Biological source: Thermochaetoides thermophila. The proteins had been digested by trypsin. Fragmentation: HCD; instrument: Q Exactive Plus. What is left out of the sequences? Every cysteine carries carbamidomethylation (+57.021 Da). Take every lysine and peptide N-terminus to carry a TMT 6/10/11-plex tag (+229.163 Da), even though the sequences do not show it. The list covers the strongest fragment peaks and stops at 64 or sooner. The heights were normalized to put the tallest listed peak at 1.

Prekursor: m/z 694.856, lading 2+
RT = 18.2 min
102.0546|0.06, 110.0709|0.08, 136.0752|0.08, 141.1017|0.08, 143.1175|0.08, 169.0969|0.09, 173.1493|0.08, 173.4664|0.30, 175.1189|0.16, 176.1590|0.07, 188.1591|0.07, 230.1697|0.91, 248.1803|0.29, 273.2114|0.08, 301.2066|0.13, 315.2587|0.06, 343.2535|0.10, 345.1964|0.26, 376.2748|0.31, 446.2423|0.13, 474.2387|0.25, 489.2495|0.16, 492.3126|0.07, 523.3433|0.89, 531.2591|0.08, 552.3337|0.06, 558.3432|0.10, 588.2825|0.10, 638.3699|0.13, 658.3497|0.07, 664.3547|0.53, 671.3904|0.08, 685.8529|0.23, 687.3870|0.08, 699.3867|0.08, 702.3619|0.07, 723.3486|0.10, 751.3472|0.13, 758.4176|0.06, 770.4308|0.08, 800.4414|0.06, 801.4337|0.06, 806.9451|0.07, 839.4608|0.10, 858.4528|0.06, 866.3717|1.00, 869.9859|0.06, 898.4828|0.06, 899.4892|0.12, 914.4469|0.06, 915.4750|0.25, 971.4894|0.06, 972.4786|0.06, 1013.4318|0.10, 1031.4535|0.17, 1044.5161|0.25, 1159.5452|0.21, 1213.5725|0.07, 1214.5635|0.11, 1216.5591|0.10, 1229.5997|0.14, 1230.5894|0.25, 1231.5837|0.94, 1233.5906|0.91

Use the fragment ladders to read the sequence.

For the precursor at m/z 694.856 in charge state 2+, the neutral mass is 1387.697 Da.

y series | from C-terminus | start H2O + H+ (19.018):
y1 376.2748: +357.2570 = K(+229.16)
y2 523.3433: +147.0685 = F
y3 638.3699: +115.0266 = D
y4 801.4337: +163.0638 = Y
y5 858.4528: +57.0191 = G
y6 915.4750: +57.0222 = G
y7 1044.5161: +129.0411 = E
Gap between the last y ion and the whole peptide (MH+): 344.19 = D with the terminal +229.16

b series, read from the N-terminus, starting from a proton (1.007):
b1 345.1964: +344.1891 = D with the terminal +229.16
b2 474.2387: +129.0423 = E
b3 531.2591: +57.0204 = G
b4 588.2825: +57.0234 = G
b5 751.3472: +163.0647 = Y
b6 866.3717: +115.0245 = D
b7 1013.4318: +147.0601 = F
From the last b ion up to MH+ less water: 357.26 = K(+229.16)

Assigned peptide DEGGYDFK, theoretical mass 1387.703 Da.

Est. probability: 99%
Peak identities: 102.0546: Imm-E; 136.0752: Imm-Y; 230.1697: whole tag; 345.1964: b1; 376.2748: y1; 446.2423: a2; 474.2387: b2; 523.3433: y2; 531.2591: b3; 588.2825: b4; 638.3699: y3; 685.8529: precursor-H2O^2+; 723.3486: a5; 751.3472: b5; 801.4337: y4; 858.4528: y5; 866.3717: b6; 915.4750: y6; 1013.4318: b7; 1044.5161: y7